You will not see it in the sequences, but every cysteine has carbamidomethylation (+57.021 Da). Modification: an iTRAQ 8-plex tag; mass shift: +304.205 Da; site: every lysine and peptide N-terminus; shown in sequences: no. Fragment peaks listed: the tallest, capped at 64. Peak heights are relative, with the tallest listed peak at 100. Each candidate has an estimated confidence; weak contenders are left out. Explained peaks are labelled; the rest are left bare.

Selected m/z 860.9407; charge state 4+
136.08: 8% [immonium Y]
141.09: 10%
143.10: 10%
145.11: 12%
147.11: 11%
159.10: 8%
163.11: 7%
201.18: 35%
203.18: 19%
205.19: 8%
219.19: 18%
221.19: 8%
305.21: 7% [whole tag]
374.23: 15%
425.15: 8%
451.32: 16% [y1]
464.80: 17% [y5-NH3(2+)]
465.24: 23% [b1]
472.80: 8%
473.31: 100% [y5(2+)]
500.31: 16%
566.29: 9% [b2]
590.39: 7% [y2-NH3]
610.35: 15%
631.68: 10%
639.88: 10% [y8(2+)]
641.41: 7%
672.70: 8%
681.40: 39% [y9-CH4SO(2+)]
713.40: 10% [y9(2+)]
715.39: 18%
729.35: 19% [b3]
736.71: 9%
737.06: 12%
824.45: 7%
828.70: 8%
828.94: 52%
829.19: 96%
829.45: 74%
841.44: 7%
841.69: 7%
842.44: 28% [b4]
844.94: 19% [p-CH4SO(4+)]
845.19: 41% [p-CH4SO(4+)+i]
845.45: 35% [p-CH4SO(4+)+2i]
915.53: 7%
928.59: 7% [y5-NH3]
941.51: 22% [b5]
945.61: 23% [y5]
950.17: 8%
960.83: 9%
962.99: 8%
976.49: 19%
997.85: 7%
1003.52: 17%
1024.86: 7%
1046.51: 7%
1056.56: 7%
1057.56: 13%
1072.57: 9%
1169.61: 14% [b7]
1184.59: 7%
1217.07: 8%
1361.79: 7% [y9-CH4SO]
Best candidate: CTYLVLDEADRM(+15.99)LDM(+15.99)GFEPQIRK
Estimated probability: 0.90
Modifications: oxidation on M12 and oxidation on M15
Molecular formula: C135[13C]14H242N38[15N]2O46S3
From protein: RNA helicase (Ddx17, A6HSS3)
Residues: 240-262
Precursor neutral mass: 3439.734 Da
Residues the ladder does not order: L6-D7, E8-D14, G16-E18, P19-R22

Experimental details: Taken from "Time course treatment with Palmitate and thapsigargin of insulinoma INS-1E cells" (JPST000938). The sample derives from Rattus rattus. Sample details: material: INS-1E insulinoma cells; strain: INS-1E. Proteolytic enzyme: trypsin. Spectra were recorded on LTQ Orbitrap Velos using HCD fragmentation.